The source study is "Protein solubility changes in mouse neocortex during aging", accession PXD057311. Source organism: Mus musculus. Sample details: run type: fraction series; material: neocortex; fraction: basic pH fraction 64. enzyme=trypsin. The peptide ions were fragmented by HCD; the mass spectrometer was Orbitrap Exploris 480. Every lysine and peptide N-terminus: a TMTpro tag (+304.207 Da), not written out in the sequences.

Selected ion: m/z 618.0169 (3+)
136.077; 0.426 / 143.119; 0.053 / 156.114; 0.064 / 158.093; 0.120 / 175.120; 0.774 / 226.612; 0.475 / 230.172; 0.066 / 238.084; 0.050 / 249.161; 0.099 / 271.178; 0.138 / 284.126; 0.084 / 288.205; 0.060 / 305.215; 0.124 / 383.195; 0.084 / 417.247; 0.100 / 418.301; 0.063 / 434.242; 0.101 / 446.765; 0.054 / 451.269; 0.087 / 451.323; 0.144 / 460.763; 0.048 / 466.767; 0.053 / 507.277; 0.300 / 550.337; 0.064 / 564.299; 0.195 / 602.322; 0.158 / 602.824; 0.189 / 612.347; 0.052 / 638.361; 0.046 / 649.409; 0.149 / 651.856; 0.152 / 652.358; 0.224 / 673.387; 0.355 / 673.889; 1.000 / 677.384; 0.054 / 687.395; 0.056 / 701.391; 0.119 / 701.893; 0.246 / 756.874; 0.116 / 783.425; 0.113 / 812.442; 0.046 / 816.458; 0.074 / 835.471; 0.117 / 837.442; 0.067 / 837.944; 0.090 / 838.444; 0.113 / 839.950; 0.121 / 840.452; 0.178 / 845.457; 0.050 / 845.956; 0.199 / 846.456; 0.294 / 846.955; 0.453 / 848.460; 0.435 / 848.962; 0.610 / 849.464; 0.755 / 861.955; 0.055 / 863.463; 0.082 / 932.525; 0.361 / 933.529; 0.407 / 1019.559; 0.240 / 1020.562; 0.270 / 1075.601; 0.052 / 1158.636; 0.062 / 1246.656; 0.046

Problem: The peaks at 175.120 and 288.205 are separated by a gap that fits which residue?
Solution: The spacing of 113.085 matches leucine or isoleucine (L/I), whose residue mass is 113.084.

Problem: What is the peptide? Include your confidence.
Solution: SDGLRSPGEVVYLR
Certainty: 0.99

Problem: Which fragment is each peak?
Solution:
  175.120 y1
  288.205 y2
  451.269 y3
  550.337 y4
  649.409 y5
  835.471 y7
  932.525 y8
  466.767 y8^2+
  1019.559 y9
  673.387 y12^2+
  507.277 b2
  564.299 b3
  677.384 b4
  417.247 b5^2+
  460.763 b6^2+
  602.322 b9^2+
  651.856 b10^2+
  701.391 b11^2+
  158.093 y1-NH3
  271.178 y2-NH3
  434.242 y3-NH3
  1158.636 y10-NH3
  816.458 b5-NH3
  612.347 parent-NH3^3+
  284.126 PGE internal
  383.195 PGEV internal
  136.077 immonium Y
  305.215 tag ion
  602.824 b9^2+ iso1
  652.358 b10^2+ iso1
  933.529 y8 iso1
  1020.562 y9 iso1

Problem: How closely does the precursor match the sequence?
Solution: We calculate m/z 618.0131, so the error is +6.1 ppm.